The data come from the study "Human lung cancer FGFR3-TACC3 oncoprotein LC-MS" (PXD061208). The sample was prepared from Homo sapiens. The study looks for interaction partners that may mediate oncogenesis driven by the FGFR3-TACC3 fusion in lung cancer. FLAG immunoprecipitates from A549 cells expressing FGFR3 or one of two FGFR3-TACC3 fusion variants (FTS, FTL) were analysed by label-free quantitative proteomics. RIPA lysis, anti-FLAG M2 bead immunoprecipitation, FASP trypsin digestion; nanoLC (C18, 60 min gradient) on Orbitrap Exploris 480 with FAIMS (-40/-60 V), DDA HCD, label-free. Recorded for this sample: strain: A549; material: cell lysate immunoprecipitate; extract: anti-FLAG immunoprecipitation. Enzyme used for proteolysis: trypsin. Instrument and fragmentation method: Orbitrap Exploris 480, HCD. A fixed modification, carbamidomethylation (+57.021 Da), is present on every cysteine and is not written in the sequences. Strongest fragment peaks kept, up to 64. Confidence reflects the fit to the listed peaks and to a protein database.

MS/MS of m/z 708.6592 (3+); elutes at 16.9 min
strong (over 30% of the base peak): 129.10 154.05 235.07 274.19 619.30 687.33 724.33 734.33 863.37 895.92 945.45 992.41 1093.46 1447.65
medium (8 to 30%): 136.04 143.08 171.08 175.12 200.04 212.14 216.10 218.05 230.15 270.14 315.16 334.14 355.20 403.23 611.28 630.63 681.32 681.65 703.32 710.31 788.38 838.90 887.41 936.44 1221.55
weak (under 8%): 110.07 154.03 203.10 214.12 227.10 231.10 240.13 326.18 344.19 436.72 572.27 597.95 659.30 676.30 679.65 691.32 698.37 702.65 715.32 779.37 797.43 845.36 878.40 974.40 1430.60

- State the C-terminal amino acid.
  Arginine, symbol R.

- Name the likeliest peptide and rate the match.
  SM(ox)VNTKPEKTEEDSEEVR (prob. 0.99)

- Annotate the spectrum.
  y_1 at 175.12, y_2 at 274.19, y_3 at 403.23, y_5 at 619.30, y_6 at 734.33, y_7 at 863.37, y_8 at 992.41, y_9 at 1093.46, y_10 at 1221.55, y_10++ at 611.28, y_12 at 1447.65, y_12++ at 724.33, y_13++ at 788.38, y_14++ at 838.90, y_15++ at 895.92, y_16++ at 945.45, y_17+++ at 679.65, b_2 at 235.07, b_3 at 334.14, y_7-H2O at 845.36, y_8-H2O at 974.40, y_12-H2O++ at 715.32, y_13-H2O++ at 779.37, y_15-NH3++ at 887.41, y_16-H2O++ at 936.44, b_2-CH4SO at 171.08, b_3-CH4SO at 270.14, prec-CH4SO+++ at 687.33, prec-H2O+++ at 702.65, int(TE-CO) at 203.10, int(TK-H2O) at 212.14, int(VN) at 214.12, int(NT) at 216.10, int(PE) at 227.10, int(TK) at 230.15, int(TE) at 231.10, int(VNT) at 315.16, int(NTK-H2O) at 326.18, int(NTK) at 344.19, int(KPE) at 355.20